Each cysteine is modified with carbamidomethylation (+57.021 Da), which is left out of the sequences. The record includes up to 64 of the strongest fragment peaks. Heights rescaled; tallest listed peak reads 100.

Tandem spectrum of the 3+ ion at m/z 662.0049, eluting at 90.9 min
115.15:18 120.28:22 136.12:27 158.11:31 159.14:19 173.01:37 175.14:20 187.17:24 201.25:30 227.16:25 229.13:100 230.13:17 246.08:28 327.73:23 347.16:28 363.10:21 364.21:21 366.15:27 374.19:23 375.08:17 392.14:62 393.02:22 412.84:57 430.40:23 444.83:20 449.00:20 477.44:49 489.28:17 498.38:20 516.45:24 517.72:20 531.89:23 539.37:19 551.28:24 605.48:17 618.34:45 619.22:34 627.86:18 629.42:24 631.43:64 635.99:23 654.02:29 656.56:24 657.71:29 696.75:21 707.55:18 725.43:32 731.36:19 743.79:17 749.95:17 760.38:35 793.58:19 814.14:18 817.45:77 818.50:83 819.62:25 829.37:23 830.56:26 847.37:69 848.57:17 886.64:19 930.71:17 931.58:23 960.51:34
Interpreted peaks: 175.14 [y1 +R], 246.08 [y2 +A], 374.19 [y3 +Q], 631.43 [y6 +DAA], 760.38 [y7 +E], 847.37 [y8 +S], 960.51 [y9 +L], 725.43 [b8], 477.44 [b10++ +VE], 158.11 [y1-NH3], 229.13 [y2-NH3], 829.37 [y8-H2O], 516.45 [y10++ or y5], 848.57 [y8 13C]
Assignment: PSTPLSAAVEALSEDAAQAR
Estimated confidence: firm
Other candidates: none
Modifications: none; Error: +1.0 ppm; Matched intensity: 29%; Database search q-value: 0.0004; From protein: DNA ligase (ligA, A9VWA4); Location: 2-21; Protein's organism: Methylorubrum extorquens

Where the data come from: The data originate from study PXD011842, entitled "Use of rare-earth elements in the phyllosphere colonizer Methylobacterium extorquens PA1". The sample was taken from Methylorubrum extorquens PA1. Sample details: strain: PA1; material: bacterial cells. Proteins were subjected to digestion with trypsin. Spectra from Orbitrap Fusion, fragmentation method HCD. MS2 resolution: low (0.5 m/z tolerance).